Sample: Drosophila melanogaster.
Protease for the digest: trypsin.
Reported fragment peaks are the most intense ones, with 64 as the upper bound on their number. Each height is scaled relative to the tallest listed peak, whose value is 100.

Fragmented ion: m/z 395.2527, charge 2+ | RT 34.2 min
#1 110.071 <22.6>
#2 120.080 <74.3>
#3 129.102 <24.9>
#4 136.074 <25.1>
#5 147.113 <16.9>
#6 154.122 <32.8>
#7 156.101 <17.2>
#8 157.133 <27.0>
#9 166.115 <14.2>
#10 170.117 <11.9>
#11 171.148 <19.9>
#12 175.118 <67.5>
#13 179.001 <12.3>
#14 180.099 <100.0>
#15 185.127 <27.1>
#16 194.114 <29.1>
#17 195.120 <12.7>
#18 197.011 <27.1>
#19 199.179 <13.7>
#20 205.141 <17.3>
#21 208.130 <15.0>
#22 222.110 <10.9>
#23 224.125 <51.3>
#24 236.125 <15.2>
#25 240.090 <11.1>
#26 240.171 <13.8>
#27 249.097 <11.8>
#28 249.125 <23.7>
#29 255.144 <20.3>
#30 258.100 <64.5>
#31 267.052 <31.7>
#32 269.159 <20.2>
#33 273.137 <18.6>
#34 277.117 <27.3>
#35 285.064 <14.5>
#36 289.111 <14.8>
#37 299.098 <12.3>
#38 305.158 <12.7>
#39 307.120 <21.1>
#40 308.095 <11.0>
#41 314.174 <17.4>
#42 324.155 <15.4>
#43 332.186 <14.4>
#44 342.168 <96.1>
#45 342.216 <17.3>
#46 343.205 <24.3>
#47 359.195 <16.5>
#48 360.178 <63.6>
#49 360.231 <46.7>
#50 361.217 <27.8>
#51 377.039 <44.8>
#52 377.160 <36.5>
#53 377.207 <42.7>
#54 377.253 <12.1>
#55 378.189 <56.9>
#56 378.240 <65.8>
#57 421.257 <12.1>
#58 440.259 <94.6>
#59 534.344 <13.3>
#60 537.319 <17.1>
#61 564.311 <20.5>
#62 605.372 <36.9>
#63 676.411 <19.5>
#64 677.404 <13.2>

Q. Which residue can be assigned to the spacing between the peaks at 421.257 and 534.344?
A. It works out to 113.087, which fits leucine or isoleucine (L/I) (residue mass 113.084).

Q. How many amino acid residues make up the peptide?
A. Residues: 7.

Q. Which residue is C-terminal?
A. Arginine (R).

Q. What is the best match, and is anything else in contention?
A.
- LAALVFR 0.98

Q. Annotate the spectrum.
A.
m/z 175.118: y1
m/z 421.257: y3
m/z 534.344: y4
m/z 605.372: y5
m/z 676.411: y6
m/z 185.127: b2
m/z 305.158: y2-NH3
m/z 157.133: a2
m/z 120.080: Imm-F

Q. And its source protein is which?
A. Myosin-VIIa (ck, Q9V3Z6), residues 1990 to 1996.

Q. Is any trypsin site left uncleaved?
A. No, none.

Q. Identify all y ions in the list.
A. y1, y3, y4, y5 and y6.